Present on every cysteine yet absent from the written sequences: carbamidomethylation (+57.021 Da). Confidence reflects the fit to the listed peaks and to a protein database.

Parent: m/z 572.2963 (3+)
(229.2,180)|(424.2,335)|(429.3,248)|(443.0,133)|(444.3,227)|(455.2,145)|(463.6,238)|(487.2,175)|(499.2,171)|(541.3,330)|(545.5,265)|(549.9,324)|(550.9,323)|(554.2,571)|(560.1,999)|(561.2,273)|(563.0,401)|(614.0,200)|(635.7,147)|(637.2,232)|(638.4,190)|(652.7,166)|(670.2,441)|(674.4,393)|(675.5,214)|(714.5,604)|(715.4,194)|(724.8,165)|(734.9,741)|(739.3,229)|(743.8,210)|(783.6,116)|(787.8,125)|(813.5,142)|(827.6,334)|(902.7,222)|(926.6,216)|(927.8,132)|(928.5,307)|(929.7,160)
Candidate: DLELQDVDIETPVTK, probability 99%
Calculated monoisotopic mass: 1713.8673 Da
Precursor error: -0.1 ppm
Explained intensity: 31%
Cleavages seen: 7 of 14
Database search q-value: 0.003
Species: Staphylococcus aureus
Observed mass: 1713.867 Da
Stretches of unproven order: D1-L2, E3-D6, P12-K15
Fragment matches: 444.3 y4; 545.5 y5 +T; 674.4 y6 +E; 902.7 y8 +DI; 743.8 y13^2; 229.2 b2 +DL; 714.5 b6; 813.5 b7 +V; 928.5 b8 +D; 443.0 y8-18^2; 614.0 y11-18^2; 675.5 y6 iso1; 715.4 b6 iso1; 929.7 b8 iso1

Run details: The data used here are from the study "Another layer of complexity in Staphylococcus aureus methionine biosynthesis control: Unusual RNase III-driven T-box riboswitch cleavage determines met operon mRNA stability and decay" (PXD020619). The sample was obtained from Staphylococcus aureus subsp. aureus str. Newman. Sample conditions: strain: Newman; material: cells; medium: chemically defined medium without methionine; treatment: methionine addition after methionine deprivation; dose: 10 mM methionine. The protein sample was treated with trypsin for digestion. Fragment m/z values are accurate only to about 0.5.